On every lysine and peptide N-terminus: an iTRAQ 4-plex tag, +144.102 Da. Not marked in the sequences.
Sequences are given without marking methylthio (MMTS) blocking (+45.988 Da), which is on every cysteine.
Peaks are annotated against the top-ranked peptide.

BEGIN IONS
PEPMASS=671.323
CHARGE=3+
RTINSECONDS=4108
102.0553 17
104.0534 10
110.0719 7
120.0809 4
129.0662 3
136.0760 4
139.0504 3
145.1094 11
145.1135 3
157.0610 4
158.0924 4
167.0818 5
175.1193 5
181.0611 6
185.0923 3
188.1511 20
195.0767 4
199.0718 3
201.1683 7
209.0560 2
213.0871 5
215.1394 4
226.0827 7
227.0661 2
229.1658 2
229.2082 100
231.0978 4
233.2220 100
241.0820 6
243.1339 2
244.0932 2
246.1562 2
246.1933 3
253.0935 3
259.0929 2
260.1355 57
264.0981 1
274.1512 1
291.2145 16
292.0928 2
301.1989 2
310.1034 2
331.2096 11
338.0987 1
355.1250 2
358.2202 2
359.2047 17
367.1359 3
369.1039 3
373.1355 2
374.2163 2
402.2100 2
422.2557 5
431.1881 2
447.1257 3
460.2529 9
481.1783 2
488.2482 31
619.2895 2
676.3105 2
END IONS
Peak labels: 102.06 -> imm. E, 104.05 -> imm. M, 145.11 -> tag ion, 260.14 -> b1, 291.21 -> y1, 331.21 -> a2, 355.13 -> internal EEN-H2O, 359.20 -> b2, 373.14 -> internal EEN, 422.26 -> y2, 460.25 -> a3, 488.25 -> b3, 619.29 -> b4, 676.31 -> b5
Call: DVEMGNSVIEENEMK (confidence 98%)
Modified residues: only the fixed ones; Molecular formula: C77[13C]6H138N20[15N]2O31S2; Theoretical neutral mass: 2010.9482 Da; Explained intensity: 35%; Bonds covered: 7 of 14; Protein's organism: Mus musculus

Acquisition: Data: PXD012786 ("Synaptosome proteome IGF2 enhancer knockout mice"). This one is from Mus musculus. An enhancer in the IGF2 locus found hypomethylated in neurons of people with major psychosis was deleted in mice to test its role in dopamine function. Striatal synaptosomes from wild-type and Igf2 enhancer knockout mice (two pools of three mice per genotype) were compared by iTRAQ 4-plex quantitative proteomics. Proteins were proteolysed with trypsin. The peptides were measured on Q Exactive.